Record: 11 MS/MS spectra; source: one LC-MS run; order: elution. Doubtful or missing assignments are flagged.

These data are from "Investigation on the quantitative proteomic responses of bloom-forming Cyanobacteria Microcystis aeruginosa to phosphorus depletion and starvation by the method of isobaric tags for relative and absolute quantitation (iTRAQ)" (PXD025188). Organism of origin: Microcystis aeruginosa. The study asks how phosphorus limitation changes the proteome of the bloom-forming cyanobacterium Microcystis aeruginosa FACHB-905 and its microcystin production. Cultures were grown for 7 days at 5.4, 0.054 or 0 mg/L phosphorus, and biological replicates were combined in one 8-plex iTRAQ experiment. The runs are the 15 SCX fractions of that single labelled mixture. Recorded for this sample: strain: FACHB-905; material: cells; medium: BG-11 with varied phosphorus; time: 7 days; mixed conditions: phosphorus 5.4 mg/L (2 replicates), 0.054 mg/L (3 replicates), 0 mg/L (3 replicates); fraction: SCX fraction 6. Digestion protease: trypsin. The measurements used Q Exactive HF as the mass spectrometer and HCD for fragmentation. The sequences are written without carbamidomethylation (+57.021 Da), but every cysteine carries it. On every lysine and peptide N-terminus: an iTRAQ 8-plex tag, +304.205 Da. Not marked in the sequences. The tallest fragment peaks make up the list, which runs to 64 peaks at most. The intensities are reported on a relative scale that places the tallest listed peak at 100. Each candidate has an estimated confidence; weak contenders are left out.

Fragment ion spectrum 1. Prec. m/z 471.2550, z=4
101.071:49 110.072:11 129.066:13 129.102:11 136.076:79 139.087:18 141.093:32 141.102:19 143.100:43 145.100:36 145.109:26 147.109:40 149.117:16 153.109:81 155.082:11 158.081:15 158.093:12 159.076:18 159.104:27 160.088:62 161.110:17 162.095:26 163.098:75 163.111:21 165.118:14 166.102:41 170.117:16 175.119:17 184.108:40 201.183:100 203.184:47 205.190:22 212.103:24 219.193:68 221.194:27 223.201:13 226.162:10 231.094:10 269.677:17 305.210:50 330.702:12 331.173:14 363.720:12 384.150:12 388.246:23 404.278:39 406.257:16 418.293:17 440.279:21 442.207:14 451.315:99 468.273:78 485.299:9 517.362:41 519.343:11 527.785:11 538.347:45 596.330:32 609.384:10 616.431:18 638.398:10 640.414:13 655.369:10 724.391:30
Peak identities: 451.315 -> y1, 136.076 -> Imm-Y, 468.273 -> b1, 305.210 -> tag ion, 101.071 -> Imm-Q, 538.347 -> y2, 596.330 -> b2, 724.391 -> b3, 440.279 -> a1, 269.677 -> y2++, 609.384 -> y3, 226.162 -> y1++
Putative peptide: YQQFGTAGN(+0.98)ASK at M+1 [65%] / YQQFGTAGNASK at M+2 [25%]
Either deamidation, or the instrument picked a heavier isotope.

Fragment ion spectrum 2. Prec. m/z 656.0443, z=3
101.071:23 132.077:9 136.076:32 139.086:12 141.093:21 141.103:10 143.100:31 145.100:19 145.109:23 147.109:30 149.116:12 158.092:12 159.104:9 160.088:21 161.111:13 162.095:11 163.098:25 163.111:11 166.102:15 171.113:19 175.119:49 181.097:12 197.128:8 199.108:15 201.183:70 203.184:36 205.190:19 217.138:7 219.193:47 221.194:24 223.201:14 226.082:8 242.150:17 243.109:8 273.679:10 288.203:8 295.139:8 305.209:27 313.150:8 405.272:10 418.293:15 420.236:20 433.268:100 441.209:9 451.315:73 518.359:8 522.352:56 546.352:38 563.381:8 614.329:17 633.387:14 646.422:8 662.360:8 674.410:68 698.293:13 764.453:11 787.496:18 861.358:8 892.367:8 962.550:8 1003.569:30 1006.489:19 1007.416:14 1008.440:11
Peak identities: 433.268 -> b1, 451.315 -> y1, 674.410 -> b3, 522.352 -> y2, 546.352 -> b2, 1003.569 -> b6, 305.209 -> tag ion, 101.071 -> Imm-Q, 787.496 -> b4, 633.387 -> y3-NH3, 764.453 -> y4, 405.272 -> a1, 441.209 -> internal PTNQ, 313.150 -> internal PTN, 295.139 -> internal PTN-H2O, 518.359 -> a2, 962.550 -> y6
Putative peptide: QLQITDPTNQAK at M+1 [99%]
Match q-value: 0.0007

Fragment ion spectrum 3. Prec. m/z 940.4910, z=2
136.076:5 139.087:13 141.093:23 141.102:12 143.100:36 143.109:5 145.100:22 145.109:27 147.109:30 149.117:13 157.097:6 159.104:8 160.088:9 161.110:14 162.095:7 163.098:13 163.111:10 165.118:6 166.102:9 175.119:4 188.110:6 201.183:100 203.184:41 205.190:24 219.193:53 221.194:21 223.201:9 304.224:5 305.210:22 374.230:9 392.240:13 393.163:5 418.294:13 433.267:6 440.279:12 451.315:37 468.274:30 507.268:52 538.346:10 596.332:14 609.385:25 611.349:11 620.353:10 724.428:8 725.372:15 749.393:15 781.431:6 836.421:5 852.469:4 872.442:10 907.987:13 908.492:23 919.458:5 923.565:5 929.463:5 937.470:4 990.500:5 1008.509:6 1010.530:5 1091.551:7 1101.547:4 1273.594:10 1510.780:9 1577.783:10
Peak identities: 507.268 -> b2, 451.315 -> y1, 908.492 -> parent-CH4SO++ isotope, 305.210 -> tag ion, 749.393 -> b4, 392.240 -> b1, 907.987 -> parent-CH4SO++, 611.349 -> y2, 620.353 -> b3, 724.428 -> y3, 1091.551 -> b8-CH4SO, 1008.509 -> b7, 919.458 -> b6-H2O, 990.500 -> b7-H2O, 836.421 -> b5, 937.470 -> b6
Putative peptide: SDIESTAM(+15.99)LCK at M+1 [99%]
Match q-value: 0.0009

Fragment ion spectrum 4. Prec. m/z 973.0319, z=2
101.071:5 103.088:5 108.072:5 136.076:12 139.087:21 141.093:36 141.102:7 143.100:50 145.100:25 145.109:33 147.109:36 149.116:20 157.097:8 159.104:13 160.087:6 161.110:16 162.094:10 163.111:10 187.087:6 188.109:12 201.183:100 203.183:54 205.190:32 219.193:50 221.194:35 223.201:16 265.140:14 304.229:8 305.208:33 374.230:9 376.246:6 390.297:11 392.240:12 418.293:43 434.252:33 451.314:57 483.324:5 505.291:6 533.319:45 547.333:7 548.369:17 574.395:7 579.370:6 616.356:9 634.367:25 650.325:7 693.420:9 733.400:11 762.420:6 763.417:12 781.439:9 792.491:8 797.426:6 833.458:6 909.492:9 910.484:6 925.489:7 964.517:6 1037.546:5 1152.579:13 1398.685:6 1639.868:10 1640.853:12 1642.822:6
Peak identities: 451.314 -> y1, 533.319 -> b2, 418.293 -> b1, 305.208 -> tag ion, 634.367 -> b3, 1152.579 -> b7, 763.417 -> b4-H2O, 390.297 -> a1, 909.492 -> b5, 616.356 -> b3-H2O, 693.420 -> y3, 781.439 -> b4, 792.491 -> y4, 579.370 -> y2, 1037.546 -> b6, 101.071 -> Imm-Q
Putative peptide: IDTFQQDVNQK at M+1 [99%]
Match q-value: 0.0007

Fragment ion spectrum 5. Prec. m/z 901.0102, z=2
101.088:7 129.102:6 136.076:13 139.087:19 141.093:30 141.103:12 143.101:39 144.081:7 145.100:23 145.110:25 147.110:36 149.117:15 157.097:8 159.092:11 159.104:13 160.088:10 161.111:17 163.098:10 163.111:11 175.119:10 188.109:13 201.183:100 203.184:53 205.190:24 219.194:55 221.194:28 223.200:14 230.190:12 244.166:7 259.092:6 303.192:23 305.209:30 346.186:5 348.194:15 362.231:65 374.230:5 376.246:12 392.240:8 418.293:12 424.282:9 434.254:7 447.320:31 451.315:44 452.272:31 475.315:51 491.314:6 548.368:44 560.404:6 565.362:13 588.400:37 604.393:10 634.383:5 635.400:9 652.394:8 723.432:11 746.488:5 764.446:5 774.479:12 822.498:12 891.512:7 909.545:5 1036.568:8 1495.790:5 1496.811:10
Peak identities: 362.231 -> b1, 475.315 -> b2, 451.315 -> y1, 548.368 -> y2, 588.400 -> b3, 447.320 -> a2, 305.209 -> tag ion, 774.479 -> b4, 159.092 -> Imm-W, 635.400 -> y3, 1036.568 -> b6, 560.404 -> a3, 764.446 -> y4
Putative peptide: GILWFDESPK at M+1 [99%]
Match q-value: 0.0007

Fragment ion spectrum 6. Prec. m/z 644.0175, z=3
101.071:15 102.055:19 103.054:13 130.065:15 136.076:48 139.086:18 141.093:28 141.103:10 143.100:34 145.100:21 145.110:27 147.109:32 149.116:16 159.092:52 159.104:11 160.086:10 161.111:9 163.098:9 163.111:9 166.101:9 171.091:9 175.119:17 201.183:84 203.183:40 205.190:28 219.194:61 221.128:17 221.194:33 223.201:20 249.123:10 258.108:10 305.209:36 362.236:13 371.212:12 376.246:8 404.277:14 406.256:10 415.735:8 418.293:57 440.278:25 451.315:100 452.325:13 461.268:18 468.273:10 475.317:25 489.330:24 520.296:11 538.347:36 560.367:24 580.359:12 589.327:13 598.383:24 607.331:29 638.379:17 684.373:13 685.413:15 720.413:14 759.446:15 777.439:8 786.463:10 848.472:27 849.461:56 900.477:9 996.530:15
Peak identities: 451.315 -> y1, 849.461 -> b5, 305.209 -> tag ion, 538.347 -> y2, 607.331 -> b3, 102.055 -> Imm-E, 685.413 -> y3, 996.530 -> b6, 720.413 -> b4, 589.327 -> b3-H2O, 520.296 -> b2, 786.463 -> y4, 406.256 -> b1
Putative peptide: TNSIEFFTFSK at M+1 [99%]
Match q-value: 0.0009

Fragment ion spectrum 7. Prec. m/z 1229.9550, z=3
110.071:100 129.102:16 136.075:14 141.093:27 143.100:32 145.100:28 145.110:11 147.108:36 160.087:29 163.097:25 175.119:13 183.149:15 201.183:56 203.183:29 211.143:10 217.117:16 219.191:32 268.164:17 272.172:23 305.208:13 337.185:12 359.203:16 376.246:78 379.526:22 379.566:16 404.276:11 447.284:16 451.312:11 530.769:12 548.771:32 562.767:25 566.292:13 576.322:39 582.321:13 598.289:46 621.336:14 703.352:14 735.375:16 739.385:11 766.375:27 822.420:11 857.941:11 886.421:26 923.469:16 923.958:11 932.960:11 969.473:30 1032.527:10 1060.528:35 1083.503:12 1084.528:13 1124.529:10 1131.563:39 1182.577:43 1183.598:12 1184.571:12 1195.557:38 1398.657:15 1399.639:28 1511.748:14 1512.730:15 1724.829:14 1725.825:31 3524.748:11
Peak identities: 110.071 -> Imm-H, 376.246 -> b1, 598.289 -> b8++, 1182.577 -> y10, 1131.563 -> b8-CH4SO, 576.322 -> b3, 1195.557 -> b8, 1060.528 -> y20-H2O++, 1725.825 -> y16 isotope, 969.473 -> y8, 766.375 -> b12-H2O++, 886.421 -> b5, 562.767 -> b7++, 272.172 -> y2, 268.164 -> internal PLG, 359.203 -> y3, 735.375 -> y6, 923.469 -> b15-H2O++, 447.284 -> b2, 1398.657 -> y12, 183.149 -> internal PL-CO, 1724.829 -> y16, 1511.748 -> y13, 136.075 -> Imm-Y, 621.336 -> y5, 703.352 -> b10++, 582.321 -> internal PLGSLN, 175.119 -> y1, 1083.503 -> y9, 822.420 -> b5-CH4SO, 923.958 -> b15-NH3++, 739.385 -> b4, 211.143 -> internal PL, 1124.529 -> b7
Putative peptide: AAEYM(+15.99)THAPLGSLNSVGGVITDVNSFNYVSPR at M+1 [75%] / AAEYM(+15.99)THAPLGSLN(+0.98)SVGGVITDVNSFNYVSPR [25%]
Either deamidation, or the instrument picked a heavier isotope.

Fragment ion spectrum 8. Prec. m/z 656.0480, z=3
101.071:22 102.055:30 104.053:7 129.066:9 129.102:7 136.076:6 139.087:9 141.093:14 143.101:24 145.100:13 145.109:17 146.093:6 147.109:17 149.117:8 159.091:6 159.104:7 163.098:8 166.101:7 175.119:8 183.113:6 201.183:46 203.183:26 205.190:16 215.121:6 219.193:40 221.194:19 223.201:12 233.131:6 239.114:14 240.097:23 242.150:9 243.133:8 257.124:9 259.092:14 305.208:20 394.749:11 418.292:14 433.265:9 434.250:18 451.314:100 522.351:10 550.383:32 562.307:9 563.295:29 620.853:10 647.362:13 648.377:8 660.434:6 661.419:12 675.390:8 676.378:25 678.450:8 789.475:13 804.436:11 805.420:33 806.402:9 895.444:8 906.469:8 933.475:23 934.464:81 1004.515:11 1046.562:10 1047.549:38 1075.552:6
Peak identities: 451.314 -> y1, 934.464 -> b5, 1047.549 -> b6, 805.420 -> b4, 550.383 -> y2, 102.055 -> Imm-E, 563.295 -> b2, 676.378 -> b3, 101.071 -> Imm-Q, 305.208 -> tag ion, 434.250 -> b1, 789.475 -> y4-NH3, 661.419 -> y3-NH3, 906.469 -> a5, 678.450 -> y3, 648.377 -> a3, 660.434 -> y3-H2O
Putative peptide: Q(+0.98)ELEELIQQVK [98%]
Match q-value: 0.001

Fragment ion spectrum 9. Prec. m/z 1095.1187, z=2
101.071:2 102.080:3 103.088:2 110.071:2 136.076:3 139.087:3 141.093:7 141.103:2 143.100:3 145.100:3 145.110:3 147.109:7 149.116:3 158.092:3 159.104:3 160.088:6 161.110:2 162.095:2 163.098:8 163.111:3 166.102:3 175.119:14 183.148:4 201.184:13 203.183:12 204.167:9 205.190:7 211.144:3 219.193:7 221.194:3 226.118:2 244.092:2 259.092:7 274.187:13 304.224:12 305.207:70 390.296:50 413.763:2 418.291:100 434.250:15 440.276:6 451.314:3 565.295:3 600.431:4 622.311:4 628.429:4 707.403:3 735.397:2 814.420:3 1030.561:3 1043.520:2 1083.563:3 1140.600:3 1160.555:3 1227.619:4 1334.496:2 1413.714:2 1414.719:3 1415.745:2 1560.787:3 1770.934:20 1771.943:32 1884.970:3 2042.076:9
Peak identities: 418.291 -> b1, 390.296 -> a1, 1771.943 -> y16 isotope, 1770.934 -> y16, 175.119 -> y1, 274.187 -> y2, 628.429 -> b3, 600.431 -> a3, 183.148 -> internal PL-CO, 1227.619 -> y11, 1140.600 -> y10, 1560.787 -> y14, 1414.719 -> y13 isotope, 211.144 -> internal PL, 1083.563 -> y9, 158.092 -> y1-NH3, 1413.714 -> y13, 226.118 -> internal PQ, 101.071 -> Imm-Q, 244.092 -> internal NE
Putative peptide: LPLFSVSGPQEVLNEVR at M+1 [99%]
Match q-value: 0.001

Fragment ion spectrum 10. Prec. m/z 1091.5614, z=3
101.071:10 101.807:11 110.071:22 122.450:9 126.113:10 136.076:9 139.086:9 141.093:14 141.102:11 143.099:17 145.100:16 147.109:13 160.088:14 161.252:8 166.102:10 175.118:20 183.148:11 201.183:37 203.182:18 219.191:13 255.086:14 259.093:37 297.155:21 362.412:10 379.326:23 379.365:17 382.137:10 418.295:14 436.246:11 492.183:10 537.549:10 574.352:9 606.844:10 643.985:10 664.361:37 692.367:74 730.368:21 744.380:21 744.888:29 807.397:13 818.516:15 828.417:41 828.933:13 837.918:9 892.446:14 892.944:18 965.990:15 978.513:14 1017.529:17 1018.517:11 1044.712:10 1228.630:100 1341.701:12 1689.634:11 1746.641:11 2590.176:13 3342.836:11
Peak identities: 1228.630 -> y11, 692.367 -> y6, 828.417 -> b12++, 664.361 -> b9++, 744.888 -> y13++, 110.071 -> Imm-H, 297.155 -> internal PAQ, 744.380 -> b10++, 175.118 -> y1, 892.944 -> b13++ isotope, 1017.529 -> y9, 818.516 -> b5, 965.990 -> b14++, 892.446 -> b13++, 807.397 -> y7, 1341.701 -> y12, 606.844 -> b8++, 101.071 -> Imm-Q, 574.352 -> b3-H2O
Putative peptide: TVSLLQEHDCPAQFIPNPLDFGAIER at M+1 [90%]
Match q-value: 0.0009

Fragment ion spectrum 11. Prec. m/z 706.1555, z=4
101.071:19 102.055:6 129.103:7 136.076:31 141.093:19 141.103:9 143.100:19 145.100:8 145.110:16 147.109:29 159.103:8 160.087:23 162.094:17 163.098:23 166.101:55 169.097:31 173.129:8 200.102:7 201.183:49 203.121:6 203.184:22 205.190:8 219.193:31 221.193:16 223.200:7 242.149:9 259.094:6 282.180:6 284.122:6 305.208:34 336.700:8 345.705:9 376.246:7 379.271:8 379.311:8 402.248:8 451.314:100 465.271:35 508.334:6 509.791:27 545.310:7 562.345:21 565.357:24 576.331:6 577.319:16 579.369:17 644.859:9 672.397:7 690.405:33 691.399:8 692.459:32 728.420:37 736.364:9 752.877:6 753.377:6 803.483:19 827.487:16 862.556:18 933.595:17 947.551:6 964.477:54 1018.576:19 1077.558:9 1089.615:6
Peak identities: 451.314 -> y1, 964.477 -> b6, 305.208 -> tag ion, 692.459 -> y3, 562.345 -> y2-NH3, 101.071 -> Imm-Q, 862.556 -> y5, 933.595 -> y6, 579.369 -> y2, 1077.558 -> b7, 242.149 -> internal IAG, 736.364 -> b4, 282.180 -> internal PAI, 284.122 -> internal DPA
Putative peptide: TDTNLDILSLTDPAIAGILQK at M+1 [90%]
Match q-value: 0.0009